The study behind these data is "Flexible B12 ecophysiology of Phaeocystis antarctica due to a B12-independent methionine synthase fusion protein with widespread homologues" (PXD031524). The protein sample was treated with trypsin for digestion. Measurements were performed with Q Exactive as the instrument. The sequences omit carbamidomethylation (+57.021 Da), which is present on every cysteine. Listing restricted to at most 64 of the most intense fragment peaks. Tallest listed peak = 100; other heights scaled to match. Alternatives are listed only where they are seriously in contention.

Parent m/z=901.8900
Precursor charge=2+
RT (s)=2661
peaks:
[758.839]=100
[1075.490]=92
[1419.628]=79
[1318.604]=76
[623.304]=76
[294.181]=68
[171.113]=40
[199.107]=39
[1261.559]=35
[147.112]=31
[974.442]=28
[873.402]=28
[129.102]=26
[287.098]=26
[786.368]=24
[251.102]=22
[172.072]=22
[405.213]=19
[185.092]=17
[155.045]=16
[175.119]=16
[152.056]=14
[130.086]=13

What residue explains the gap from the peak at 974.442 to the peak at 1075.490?
The residue mass of threonine (T) is 101.048, which matches the gap of 101.048.

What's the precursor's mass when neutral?
The calculation (m/z − 1.00728) × 2 returns 1801.765 Da.

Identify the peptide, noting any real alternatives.
GNDPTGGETTSYAEEFK (99%)

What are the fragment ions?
{"129.102": "y1-H2O", "130.086": "y1-NH3", "147.112": "y1", "155.045": "b2-NH3", "171.113": "internal PT-CO", "172.072": "b2", "199.107": "internal PT", "251.102": "internal SY", "287.098": "b3", "294.181": "y2", "405.213": "y3-H2O", "623.304": "y5", "758.839": "y14^2+", "786.368": "y6", "873.402": "y7", "974.442": "y8", "1075.490": "y9", "1261.559": "y11", "1419.628": "y13"}

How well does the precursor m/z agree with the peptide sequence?
Calculated m/z: 901.8894; error: +0.7 ppm.

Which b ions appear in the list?
b2 and b3.

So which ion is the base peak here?
The peak at m/z 758.839 belongs to y14^2+, i.e. the last 14 residues (PTGGETTSYAEEFK), charge 2+.

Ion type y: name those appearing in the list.
y1, y2, y5, y6, y7, y8, y9, y11, y13 and y14.